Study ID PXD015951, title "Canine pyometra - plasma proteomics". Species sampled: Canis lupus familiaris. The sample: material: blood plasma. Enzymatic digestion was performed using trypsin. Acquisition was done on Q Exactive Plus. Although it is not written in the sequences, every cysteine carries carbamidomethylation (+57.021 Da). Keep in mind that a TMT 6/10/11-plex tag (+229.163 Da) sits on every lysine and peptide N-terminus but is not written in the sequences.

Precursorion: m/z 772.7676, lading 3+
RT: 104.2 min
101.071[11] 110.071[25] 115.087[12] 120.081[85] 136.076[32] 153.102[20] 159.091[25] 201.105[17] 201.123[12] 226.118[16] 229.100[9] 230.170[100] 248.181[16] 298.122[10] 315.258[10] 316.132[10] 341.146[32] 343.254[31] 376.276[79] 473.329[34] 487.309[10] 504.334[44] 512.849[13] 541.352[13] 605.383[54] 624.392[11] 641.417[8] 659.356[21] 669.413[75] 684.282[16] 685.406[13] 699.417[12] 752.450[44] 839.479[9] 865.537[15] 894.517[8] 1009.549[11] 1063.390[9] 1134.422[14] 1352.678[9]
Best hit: LPTQPQDLDDVIFTQK
Est. probability: 0.99
Modifications: only the fixed ones
Molecular formula: C99[13C]8H172N22[15N]2O32
Calculated mass: 2315.2779 Da
Backbone bonds with an ion: 11 of 15
Protein match: Afamin (AFM, A0A8I3NCZ8)
Residues: 22-37
Protein's organism: Canis lupus
Cleavage: one end was not made by the enzyme
Stretches of unproven order: P2-T3, P5-Q6, L8-D10
Annotation: y1 +K = 376.28, y2 +Q = 504.33, y3 +T = 605.38, y4 +F = 752.45, y5 +I = 865.54, b1 +L = 343.25, b3 +PT = 541.35, b4 +Q = 669.41, b6 +PQ = 894.52, b7 +D = 1009.55, b10 +LDD = 1352.68, y2-NH3 = 487.31, a1 = 315.26, a4 = 641.42, internal-QP = 226.12, internal-PQD = 341.15, internal-PQDLDD = 684.28, imm. Q = 101.07, imm. F = 120.08, cleaved tag = 230.17